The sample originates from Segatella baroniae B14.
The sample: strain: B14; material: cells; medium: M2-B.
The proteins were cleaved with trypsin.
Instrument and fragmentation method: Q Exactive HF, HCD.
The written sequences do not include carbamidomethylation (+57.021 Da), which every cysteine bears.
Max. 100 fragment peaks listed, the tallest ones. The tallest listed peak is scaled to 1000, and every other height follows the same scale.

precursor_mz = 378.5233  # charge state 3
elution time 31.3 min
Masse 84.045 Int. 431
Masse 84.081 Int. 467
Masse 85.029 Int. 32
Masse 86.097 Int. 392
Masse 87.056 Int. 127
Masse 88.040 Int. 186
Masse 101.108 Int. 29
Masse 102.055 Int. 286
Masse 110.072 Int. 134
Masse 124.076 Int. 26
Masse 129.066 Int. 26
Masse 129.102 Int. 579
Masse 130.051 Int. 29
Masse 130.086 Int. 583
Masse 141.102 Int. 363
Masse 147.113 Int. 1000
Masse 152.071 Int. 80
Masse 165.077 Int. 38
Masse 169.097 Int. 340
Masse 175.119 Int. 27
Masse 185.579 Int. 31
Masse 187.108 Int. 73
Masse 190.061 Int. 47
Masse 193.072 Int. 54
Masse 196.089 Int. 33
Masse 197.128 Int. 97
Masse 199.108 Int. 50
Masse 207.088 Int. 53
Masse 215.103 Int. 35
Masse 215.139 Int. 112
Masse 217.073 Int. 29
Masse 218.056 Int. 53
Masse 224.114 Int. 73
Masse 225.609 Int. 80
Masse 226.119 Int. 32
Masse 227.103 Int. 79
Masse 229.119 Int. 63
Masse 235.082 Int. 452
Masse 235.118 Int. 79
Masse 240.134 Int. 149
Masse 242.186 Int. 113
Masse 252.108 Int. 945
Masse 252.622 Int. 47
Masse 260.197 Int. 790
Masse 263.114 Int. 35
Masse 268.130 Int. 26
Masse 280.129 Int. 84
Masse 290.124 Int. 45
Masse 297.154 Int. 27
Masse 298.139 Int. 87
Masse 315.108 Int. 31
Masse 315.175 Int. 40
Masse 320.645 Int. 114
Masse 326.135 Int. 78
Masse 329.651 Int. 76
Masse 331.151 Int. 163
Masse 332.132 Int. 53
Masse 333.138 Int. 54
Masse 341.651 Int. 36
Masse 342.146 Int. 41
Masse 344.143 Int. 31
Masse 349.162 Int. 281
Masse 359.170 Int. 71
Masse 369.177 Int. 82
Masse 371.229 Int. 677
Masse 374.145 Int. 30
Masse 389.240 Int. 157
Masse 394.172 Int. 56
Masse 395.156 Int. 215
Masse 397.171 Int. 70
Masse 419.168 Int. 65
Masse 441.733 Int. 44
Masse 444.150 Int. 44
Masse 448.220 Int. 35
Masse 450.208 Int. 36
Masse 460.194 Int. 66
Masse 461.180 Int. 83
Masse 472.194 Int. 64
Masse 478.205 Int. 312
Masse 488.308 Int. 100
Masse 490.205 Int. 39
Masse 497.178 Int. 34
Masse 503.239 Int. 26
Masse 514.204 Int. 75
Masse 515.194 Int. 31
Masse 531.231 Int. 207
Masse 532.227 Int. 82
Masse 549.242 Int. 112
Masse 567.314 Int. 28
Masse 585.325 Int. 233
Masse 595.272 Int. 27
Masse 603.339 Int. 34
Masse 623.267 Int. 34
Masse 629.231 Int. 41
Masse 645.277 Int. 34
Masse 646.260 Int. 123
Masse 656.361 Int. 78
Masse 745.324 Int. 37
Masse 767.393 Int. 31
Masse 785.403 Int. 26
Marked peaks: 147.11: y1, 260.20: y2, 389.24: y3, 488.31: y4, 585.33: y5, 656.36: y6, 785.40: y7, 441.73: y8^2+, 252.11: b2, 349.16: b3, 478.21: b4, 549.24: b5, 646.26: b6, 745.32: b7, 129.10: y1-H2O, 130.09: y1-NH3, 242.19: y2-H2O, 371.23: y3-H2O, 567.31: y5-H2O, 767.39: y7-H2O, 235.08: b2-NH3, 331.15: b3-H2O, 332.13: b3-NH3, 460.19: b4-H2O, 461.18: b4-NH3, 531.23: b5-H2O, 629.23: b6-NH3, 87.06: a1, 224.11: a2, 450.21: a4, 199.11: internal PE-CO, 227.10: internal PE, 229.12: internal VE, 235.12: internal HP, 268.13: internal AN(-nh3)V, 280.13: internal PEA-H2O, 298.14: internal PEA, 326.14: internal N(-nh3)VE, 395.16: internal PEAN(-nh3), 397.17: internal EAN(-nh3)V, 623.27: internal PEAN(-nh3)VE, 84.05: immonium E-H2O, 84.08: immonium K-NH3, 86.10: immonium L/I, 101.11: immonium K, 102.06: immonium E, 110.07: immonium H
Shortlist:
#1 NHPEAN(-nh3)VEIK, probability 90%
Chemical formula: C49H76N14O17
Calculated mass: 1132.5513 Da
Intensity explained: 75%
Cleavages seen: 8 of 9
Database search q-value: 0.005
Organism: Segatella baroniae
Measured neutral mass: 1132.548 Da